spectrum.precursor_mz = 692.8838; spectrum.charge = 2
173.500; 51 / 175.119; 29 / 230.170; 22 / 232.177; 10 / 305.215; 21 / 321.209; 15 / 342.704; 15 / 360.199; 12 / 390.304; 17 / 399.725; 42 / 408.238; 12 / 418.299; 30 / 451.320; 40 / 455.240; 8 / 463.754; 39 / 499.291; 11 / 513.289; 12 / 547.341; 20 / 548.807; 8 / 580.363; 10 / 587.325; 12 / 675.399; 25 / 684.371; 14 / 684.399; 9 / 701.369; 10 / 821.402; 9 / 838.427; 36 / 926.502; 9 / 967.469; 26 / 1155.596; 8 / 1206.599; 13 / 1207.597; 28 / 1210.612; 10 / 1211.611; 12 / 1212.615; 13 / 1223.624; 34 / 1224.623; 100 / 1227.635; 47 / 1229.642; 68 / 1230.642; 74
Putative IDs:
  (+304.21)-IEHNQVANR | confident
PTMs: a TMTpro tag on the N-terminus | Formula: C52[13C]7H98N18[15N]2O18 | Monoisotopic mass: 1383.7544 Da | Precursor error: -0.9 ppm | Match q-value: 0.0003 | Organism: Rattus norvegicus | Neutral mass: 1383.753 Da | Residues whose order the peaks leave open: none
Annotated peaks:
| m/z | ion |
|---|---|
| 175.119 | y1 |
| 305.215 | tag ion |
| 360.199 | y3 |
| 390.304 | a1 |
| 399.725 | b4++ |
| 418.299 | b1 |
| 455.240 | b5-NH3++ |
| 463.754 | b5++ |
| 513.289 | b6++ |
| 547.341 | b2 |
| 548.807 | b7++ |
| 587.325 | y5 |
| 684.371 | precursor-NH3++ |
| 684.399 | b3 |
| 701.369 | y6 |
| 821.402 | y7-NH3 |
| 838.427 | y7 |
| 926.502 | b5 |
| 967.469 | y8 |

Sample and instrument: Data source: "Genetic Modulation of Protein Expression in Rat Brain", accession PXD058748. Sampled organism(s): Rattus norvegicus. The sample: material: whole brain. The proteins had been digested by trypsin. MS2 spectra: HCD, acquired on Orbitrap Fusion.